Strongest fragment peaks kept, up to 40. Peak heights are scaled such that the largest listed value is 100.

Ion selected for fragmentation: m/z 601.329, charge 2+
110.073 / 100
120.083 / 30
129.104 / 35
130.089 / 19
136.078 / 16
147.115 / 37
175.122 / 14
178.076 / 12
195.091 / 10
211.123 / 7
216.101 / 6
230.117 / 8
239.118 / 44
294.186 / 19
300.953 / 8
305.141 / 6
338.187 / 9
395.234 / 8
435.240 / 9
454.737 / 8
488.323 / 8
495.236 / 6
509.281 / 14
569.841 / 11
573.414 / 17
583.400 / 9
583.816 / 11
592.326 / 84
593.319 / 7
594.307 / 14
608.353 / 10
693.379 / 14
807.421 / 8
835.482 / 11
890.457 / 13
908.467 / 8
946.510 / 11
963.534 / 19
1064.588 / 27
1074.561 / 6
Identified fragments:
y1 +K: 147.115
y2 +F: 294.186
y3 +T: 395.234
y4 +N: 509.281
y5 +V: 608.353
y7 +QV: 835.482
y8 +Q: 963.534
y9 +T: 1064.588
b2 +HT: 239.118
b4 +QQ: 495.236
b5 +V: 594.307
b6 +V: 693.379
b7 +N: 807.421
b8 +T: 908.467
b8++: 454.737
y1-H2O: 129.104
y1-NH3: 130.089
y8-NH3: 946.510
b6-H2O++: 338.187
b8-H2O: 890.457
a2: 211.123
precursor-H2O++: 592.326
int NT: 216.101
int TQ: 230.117
imm(H): 110.073
imm(F): 120.083
Best hit: HTQQVVNTFK (0.99)
Theoretical neutral mass: 1200.6251 Da; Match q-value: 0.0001; Observed mass: 1200.643 Da; Residues whose order the peaks leave open: none

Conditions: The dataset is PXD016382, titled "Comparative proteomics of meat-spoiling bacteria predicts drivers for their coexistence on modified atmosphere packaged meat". Sample conditions: material: bacterial cells; medium: meat simulation medium; time: exponential growth phase. Proteins were digested with trypsin. The mass spectrometer used was Q Exactive HF-X, with HCD as the fragmentation method.